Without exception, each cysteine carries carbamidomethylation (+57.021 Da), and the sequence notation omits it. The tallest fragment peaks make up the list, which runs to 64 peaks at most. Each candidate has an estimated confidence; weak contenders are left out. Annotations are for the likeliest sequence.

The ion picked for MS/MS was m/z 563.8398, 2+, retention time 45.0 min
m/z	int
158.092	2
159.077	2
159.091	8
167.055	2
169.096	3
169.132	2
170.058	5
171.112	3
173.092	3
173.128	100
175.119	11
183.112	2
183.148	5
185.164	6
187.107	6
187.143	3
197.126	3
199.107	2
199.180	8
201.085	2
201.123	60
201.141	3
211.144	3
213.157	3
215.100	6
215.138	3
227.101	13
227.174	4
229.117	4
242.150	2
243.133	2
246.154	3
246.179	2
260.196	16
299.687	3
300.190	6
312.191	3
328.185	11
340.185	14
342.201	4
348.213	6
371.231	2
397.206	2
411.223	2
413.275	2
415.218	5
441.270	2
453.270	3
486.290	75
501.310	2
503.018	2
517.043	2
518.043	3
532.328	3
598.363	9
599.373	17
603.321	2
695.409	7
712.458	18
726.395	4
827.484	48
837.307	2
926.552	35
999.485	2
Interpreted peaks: 173.128 a2; 486.290 y4; 201.123 b2; 827.484 y7; 926.552 y8; 712.458 y6; 599.373 y5; 260.196 y2; 340.185 internal LPE; 227.101 internal PE; 328.185 internal LVD; 199.180 internal LL-28; 215.100 internal VD; 187.107 internal VD-28; 300.190 b3; 185.164 internal LV-28; 183.148 internal LP-28; 415.218 b4; 342.201 internal DLL; 229.117 internal DL; 227.174 internal LL; 453.270 internal LLPE; 211.144 internal LP; 215.138 internal EI-28; 213.157 internal LV; 199.107 internal PE-28; 183.112 b2-18; 441.270 internal LVDL; 243.133 internal EI; 397.206 b4-18; 371.231 y3-18
ID: SLVDLLPEIK (confidence 99%)
PTMs: none | Elemental formula: C52H91N11O16 | Theoretical neutral mass: 1125.6645 Da | Precursor mass error: +0.5 ppm | Matched intensity: 81% | Bond coverage: 6 of 9 | Observed mass: 1125.665 Da | Residues whose order the peaks leave open: S1-L2, P7-E8, I9-K10

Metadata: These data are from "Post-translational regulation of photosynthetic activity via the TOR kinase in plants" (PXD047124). Sample from Nicotiana benthamiana. Proteolysis: trypsin. The measurements used Q Exactive as the mass spectrometer and HCD for fragmentation.